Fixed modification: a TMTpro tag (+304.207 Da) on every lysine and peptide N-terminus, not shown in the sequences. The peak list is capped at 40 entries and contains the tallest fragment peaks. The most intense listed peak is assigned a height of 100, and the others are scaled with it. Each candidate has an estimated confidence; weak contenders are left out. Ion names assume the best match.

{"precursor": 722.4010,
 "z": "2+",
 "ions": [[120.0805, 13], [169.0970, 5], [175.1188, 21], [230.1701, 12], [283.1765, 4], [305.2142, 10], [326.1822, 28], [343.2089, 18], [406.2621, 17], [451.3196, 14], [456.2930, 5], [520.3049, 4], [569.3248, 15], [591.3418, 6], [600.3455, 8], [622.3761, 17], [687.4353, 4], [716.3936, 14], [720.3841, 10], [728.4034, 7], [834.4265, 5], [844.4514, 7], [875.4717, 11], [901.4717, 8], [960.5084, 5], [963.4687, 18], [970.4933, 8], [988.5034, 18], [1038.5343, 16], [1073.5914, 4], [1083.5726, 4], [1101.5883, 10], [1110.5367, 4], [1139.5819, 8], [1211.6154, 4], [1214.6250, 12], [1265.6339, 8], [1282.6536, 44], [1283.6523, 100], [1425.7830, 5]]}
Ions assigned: [(175.1188, "y1 +R"), (343.2089, "y3 +PA"), (456.2930, "y4 +L"), (600.3455, "y6 +GS"), (728.4034, "y7 +Q"), (875.4717, "y8 +F"), (1038.5343, "y9 +Y"), (406.2621, "b1 +T"), (569.3248, "b2 +Y"), (716.3936, "b3 +F"), (844.4514, "b4 +Q"), (901.4717, "b5 +G"), (988.5034, "b6 +S"), (1101.5883, "b7 +L"), (326.1822, "y3-NH3"), (970.4933, "b6-H2O"), (1083.5726, "b7-H2O"), (960.5084, "a6"), (1073.5914, "a7"), (169.0970, "int PA"), (120.0805, "imm. F"), (305.2142, "tag ion")]
Peptide matches:
- TYFQGSLPAR	0.99
PTMs: only the fixed ones | Formula: C60[13C]7H103N15[15N]2O18 | Monoisotopic mass: 1442.7843 Da | Precursor mass error: +2.2 ppm | Intensity explained: 47% | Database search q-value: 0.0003 | Taxon: Mus musculus | Residues the ladder does not order: P8-A9

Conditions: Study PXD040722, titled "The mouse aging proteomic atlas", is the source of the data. The sample material stems from Mus musculus. Sample details: strain: C57BL/6J; genotype: wild type; mixed in run: ages 6, 15, 24 and 30 months. Proteolysis: trypsin. Spectrometer: Orbitrap Fusion Lumos.